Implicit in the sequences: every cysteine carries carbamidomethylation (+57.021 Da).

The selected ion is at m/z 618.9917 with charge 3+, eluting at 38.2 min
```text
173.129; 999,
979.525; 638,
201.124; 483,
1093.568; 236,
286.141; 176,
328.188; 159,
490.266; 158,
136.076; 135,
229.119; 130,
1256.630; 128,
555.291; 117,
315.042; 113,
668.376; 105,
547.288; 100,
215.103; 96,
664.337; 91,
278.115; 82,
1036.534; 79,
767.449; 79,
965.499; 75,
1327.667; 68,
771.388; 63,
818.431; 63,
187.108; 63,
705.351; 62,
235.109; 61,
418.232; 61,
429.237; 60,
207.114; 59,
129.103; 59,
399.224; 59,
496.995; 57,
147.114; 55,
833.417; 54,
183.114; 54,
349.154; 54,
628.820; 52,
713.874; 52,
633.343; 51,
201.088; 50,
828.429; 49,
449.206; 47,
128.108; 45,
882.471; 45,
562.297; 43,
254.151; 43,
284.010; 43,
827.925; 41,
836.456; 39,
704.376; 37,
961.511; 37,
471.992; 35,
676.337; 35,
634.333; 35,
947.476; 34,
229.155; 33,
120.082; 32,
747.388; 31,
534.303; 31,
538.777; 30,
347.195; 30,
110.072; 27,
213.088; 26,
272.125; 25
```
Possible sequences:
  TVIDVAYNPDVLHAAEK (confidence 99%)
Monoisotopic mass: 1853.9523 Da | Matched intensity: 84% | Bonds covered: 14 of 16 | Source protein: PIH1 domain-containing protein 2 (PIH1D2, Q8WWB5) | Taxon: Homo sapiens | Neutral mass: 1853.953 Da | Residues whose order the peaks leave open: T1-V2, A15-E16
Peak labels: immonium H (110.072), y1-H2O (129.103), immonium Y (136.076), y1 (147.114), a2 (173.129), b2-H2O (183.114), int(DV-CO) (187.108), int(AE) (201.088), b2 (201.124), int(AY-CO) (207.114), int(PD) (213.088), int(DV) (215.103), int(ID) (229.119), int(AY) (235.109), int(AAE) (272.125), int(YN) (278.115), int(DVA) (286.141), int(VID) (328.188), y3 (347.195), int(AYN) (349.154), int(IDVA) (399.224), y4 (418.232), b4 (429.237), int(DVAY) (449.206), y9²⁺ (490.266), y10-NH3²⁺ (538.777), y10²⁺ (547.288), y5 (555.291), int(PDVLH) (562.297), y11²⁺ (628.820), int(PDVLHA) (633.343), y12²⁺ (664.337), y6 (668.376), y13²⁺ (713.874), y7 (767.449), y14²⁺ (771.388), y15²⁺ (827.925), y15²⁺ iso1 (828.429), y8 (882.471), y9-H2O (961.511), y9 (979.525), y10 (1093.568), y11 (1256.630), y12 (1327.667)

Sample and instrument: The specimen is from Homo sapiens. The technique used to fragment the peptides was HCD.